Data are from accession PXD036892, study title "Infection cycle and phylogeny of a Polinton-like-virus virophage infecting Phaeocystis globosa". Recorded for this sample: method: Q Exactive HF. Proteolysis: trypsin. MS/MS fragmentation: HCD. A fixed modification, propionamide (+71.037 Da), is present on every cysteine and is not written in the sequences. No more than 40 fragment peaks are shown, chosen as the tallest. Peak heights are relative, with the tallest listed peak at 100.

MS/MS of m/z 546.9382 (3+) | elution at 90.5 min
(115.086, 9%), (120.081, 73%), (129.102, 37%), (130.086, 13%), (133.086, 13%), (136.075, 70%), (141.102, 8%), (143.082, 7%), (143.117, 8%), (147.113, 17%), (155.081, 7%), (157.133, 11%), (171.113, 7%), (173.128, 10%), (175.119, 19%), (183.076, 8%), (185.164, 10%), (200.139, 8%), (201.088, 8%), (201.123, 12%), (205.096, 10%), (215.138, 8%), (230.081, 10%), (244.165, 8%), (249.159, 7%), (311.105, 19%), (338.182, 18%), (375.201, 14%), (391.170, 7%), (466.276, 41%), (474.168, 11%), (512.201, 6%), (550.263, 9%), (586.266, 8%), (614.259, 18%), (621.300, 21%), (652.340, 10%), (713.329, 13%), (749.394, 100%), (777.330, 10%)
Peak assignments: y1 147.113; y3 466.276; y5 652.340; y6 749.394; y6^2 375.201; b2 205.096; b5 614.259; b6 777.330; y1-H2O 129.102; y1-NH3 130.086; b5-CH4SO 550.263; b6-CH4SO 713.329; a5 586.266; internal-YM[Oxidation] 311.105; internal-YM[Oxidation]Y 474.168; imm(F) 120.081; imm(Y) 136.075
Sequence: FGVYM[Oxidation]YIPADYRK
Est. probability: 99%
Error: +1.0 ppm | Bonds covered: 7 of 12 | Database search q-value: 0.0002 | Measured neutral mass: 1637.793 Da | Residues whose order the peaks leave open: F1-G2, V3-M5, A9-D10, Y11-R12